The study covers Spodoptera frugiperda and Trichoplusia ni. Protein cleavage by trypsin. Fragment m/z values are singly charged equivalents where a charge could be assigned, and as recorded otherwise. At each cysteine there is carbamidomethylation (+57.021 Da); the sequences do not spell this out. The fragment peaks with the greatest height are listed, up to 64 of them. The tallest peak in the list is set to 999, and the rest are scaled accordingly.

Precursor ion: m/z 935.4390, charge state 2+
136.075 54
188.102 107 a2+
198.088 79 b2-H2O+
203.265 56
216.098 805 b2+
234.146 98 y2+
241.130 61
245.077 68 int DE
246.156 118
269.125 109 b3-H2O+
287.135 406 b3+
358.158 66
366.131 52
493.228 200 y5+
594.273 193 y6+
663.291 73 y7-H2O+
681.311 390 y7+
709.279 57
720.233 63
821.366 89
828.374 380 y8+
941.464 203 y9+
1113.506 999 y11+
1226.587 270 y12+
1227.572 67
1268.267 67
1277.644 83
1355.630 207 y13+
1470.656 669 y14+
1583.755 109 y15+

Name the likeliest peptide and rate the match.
{"NTAIDELGDIFSTGSDSK": 0.99}